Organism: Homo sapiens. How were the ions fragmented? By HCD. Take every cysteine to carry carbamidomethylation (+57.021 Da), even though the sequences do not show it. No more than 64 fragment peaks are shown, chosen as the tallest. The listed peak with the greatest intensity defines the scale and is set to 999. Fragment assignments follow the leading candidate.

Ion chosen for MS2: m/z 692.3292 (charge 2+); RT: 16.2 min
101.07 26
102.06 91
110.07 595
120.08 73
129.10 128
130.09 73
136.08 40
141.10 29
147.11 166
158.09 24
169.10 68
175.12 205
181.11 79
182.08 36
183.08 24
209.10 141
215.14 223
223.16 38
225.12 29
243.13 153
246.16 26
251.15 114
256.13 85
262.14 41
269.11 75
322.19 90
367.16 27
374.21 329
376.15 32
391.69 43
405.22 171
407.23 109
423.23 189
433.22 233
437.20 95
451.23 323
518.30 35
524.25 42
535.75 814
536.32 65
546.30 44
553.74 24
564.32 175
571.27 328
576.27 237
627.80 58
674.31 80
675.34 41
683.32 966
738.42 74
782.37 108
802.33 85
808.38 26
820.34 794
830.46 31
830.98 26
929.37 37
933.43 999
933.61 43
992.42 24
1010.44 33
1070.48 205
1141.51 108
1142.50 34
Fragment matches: 175.12 is y(1) +R | 246.16 is y(2) +A | 374.21 is y(3) +Q | 576.27 is y(5) +SD | 820.34 is y(7) +ED | 933.43 is y(8) +L | 1070.48 is y(9) +H | 535.75 is y(9)++ | 1141.51 is y(10) +A | 571.27 is y(10)++ | 243.13 is b(2) +EL | 451.23 is b(4) +AH | 564.32 is b(5) +L | 808.38 is b(7) +ED | 1010.44 is b(9) +SD | 158.09 is y(1)-NH3 | 802.33 is y(7)-H2O | 225.12 is b(2)-H2O | 433.22 is b(4)-H2O | 546.30 is b(5)-H2O | 102.06 is a(1) | 215.14 is a(2) | 423.23 is a(4) | 536.32 is a(5) | 683.32 is parent-H2O++ | 181.11 is int(AH-CO) | 209.10 is int(AH) | 223.16 is int(HL-CO) | 251.15 is int(HL) | 322.19 is int(LAH) | 101.07 is immonium Q | 110.07 is immonium H
Possible sequences:
- ELAHLEDSDQAR, probability 99%
Modifications: none
Mass error: +0.9 ppm
Protein match: Disco-interacting protein 2 homolog A (DIP2A, Q14689)
Protein positions: 971-982
Taxon: Homo sapiens
Neutral mass: 1382.644 Da
Residues whose order the peaks leave open: E1-L2, E6-D7, S8-D9